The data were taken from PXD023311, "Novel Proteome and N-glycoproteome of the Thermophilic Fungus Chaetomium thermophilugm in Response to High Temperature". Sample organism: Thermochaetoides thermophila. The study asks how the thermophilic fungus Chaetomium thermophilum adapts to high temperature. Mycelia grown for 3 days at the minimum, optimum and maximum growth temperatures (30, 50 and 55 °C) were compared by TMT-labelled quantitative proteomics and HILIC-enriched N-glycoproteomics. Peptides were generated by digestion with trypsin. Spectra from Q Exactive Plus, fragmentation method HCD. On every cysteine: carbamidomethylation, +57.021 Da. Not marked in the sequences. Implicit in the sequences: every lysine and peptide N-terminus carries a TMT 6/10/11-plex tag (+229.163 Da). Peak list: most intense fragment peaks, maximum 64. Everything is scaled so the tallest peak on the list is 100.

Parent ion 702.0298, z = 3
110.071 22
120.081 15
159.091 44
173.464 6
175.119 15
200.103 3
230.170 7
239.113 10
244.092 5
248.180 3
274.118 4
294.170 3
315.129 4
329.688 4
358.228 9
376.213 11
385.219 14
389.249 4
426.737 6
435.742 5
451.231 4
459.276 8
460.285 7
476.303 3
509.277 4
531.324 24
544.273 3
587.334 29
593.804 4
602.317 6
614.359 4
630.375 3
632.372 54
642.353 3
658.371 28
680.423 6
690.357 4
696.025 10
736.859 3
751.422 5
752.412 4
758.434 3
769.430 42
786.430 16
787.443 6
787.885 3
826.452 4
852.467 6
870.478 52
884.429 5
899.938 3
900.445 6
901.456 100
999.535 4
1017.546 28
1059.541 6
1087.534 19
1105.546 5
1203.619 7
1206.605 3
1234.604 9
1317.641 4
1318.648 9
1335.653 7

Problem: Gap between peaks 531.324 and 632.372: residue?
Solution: The gap amounts to 101.048; the matching residue is threonine (T) at residue mass 101.048.

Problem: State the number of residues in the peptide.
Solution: A total of 16 residues.

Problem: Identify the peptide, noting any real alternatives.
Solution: QTQAQDWFTHTAATLR - confident

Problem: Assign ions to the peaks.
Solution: 110.071 [imm. H], 120.081 [imm. F], 159.091 [imm. W], 175.119 [y1], 200.103 [internal QA], 230.170 [intact tag], 239.113 [internal TH], 244.092 [internal QD], 315.129 [internal AQD], 358.228 [b1], 376.213 [y7-H2O²⁺], 385.219 [y7²⁺], 389.249 [y3], 426.737 [y8-H2O²⁺], 435.742 [y8²⁺], 459.276 [b2], 460.285 [y4], 509.277 [y9²⁺], 531.324 [y5], 587.334 [b3], 593.804 [y10-NH3²⁺], 602.317 [y10²⁺], 614.359 [y6-H2O], 630.375 [a4], 632.372 [y6], 658.371 [b4], 696.025 [p-H2O³⁺], 736.859 [b10²⁺], 751.422 [y7-H2O], 758.434 [a5], 769.430 [y7], 786.430 [b5], 852.467 [y8-H2O], 870.478 [y8], 884.429 [b6-NH3], 899.938 [b14-H2O²⁺], 901.456 [b6], 999.535 [y9-H2O], 1017.546 [y9], 1059.541 [a7], 1087.534 [b7], 1203.619 [y10], 1206.605 [a8], 1234.604 [b8], 1317.641 [b9-H2O], 1318.648 [y11], 1335.653 [b9]

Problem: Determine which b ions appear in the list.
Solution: b1, b2, b3, b4, b5, b6, b7, b8, b9 and b10.

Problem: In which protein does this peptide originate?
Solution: Multifunctional tryptophan biosynthesis protein (CTHT_0070860, G0SFH6, Chaetomium thermophilum), residues 598 to 613.

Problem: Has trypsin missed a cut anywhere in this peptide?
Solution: Zero missed sites.

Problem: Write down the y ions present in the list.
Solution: y1, y3, y4, y5, y6, y7, y8, y9, y10 and y11.